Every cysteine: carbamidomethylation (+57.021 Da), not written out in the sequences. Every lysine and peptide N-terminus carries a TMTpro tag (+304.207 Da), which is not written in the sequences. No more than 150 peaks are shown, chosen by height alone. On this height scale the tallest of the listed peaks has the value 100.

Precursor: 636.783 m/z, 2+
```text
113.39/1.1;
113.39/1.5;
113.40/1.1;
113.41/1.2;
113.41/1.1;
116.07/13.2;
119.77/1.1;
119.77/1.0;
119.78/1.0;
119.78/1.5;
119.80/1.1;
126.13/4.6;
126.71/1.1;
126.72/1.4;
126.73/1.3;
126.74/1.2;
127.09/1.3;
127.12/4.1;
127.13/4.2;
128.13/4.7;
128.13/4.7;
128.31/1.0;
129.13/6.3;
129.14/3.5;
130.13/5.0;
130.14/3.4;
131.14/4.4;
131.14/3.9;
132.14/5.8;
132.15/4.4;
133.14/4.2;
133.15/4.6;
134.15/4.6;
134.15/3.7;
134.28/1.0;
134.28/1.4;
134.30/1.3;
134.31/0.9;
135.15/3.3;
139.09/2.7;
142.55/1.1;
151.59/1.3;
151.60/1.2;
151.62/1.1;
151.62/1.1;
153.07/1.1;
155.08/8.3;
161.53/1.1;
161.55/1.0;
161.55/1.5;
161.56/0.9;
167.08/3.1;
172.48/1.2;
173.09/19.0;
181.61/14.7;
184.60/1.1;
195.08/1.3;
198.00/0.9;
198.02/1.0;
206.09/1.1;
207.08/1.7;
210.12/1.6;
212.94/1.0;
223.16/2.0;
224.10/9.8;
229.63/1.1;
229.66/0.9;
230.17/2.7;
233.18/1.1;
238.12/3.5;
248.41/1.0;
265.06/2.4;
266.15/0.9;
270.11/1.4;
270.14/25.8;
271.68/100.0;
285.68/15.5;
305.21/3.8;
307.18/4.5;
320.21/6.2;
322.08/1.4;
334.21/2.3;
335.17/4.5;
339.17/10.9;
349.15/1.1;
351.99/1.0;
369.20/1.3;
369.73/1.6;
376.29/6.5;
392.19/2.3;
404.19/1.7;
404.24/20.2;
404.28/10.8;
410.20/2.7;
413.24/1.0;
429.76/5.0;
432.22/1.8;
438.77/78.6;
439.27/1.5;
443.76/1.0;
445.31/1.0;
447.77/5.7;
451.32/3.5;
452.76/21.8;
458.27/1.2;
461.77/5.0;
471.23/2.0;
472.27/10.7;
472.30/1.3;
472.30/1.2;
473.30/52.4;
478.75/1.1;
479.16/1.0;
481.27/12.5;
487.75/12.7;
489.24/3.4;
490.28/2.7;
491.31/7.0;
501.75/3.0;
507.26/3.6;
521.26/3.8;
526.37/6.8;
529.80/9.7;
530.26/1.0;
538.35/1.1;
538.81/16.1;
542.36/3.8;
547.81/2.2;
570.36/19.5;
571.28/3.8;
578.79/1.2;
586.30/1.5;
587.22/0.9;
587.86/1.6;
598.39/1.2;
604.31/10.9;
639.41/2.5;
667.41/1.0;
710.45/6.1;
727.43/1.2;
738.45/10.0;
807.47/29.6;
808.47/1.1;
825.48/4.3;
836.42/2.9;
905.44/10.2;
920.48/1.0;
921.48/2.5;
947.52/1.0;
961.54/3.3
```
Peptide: VS(ph)PPAS(ph)PGP
Confidence: almost certain, 99%
Mods: phosphorylation on S2 and phosphorylation on S6
Molecular formula: C44[13C]7H84N10[15N]2O21P2
Explained intensity: 35%
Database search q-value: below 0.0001
Source protein: Cyanocobalamin reductase / alkylcobalamin dealkylase (MMACHC, Q9Y4U1)
Measured neutral mass: 1271.551 Da
Order taken from the database: P3-A5
Identified fragments:
y1	116.07
tag reporter	126.13
tag reporter	127.12
tag reporter	127.13
tag reporter	128.13
tag reporter	128.13
tag reporter	129.13
tag reporter	129.14
tag reporter	130.13
tag reporter	130.14
tag reporter	131.14
tag reporter	131.14
tag reporter	132.14
tag reporter	132.15
tag reporter	133.14
tag reporter	133.15
tag reporter	134.15
tag reporter	134.15
tag reporter	135.15
y2-H2O	155.08
y2	173.09
int PPA	266.15
y3	270.14
cleaved tag	305.21
int S(ph)PG	322.08
y4-H3PO4	339.17
a1	376.29
b1	404.28
y5-H3PO4	410.20
b2-H3PO4	473.30
y6-H3PO4	507.26
b3-H3PO4	570.36
b2	571.28
y6-H2O	587.22
y7-H3PO4	604.31
b4-H3PO4	667.41
b5-H3PO4	738.45
b5	836.42
b6-H3PO4	905.44

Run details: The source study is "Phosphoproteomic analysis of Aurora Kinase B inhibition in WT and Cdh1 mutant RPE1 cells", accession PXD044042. organism=Homo sapiens. The sample: strain: RPE1; material: cells; tmt mix: wild type and Cdh1 mutant, barasertib and untreated. Proteolysis was carried out with trypsin. These are HCD spectra acquired on Orbitrap Eclipse.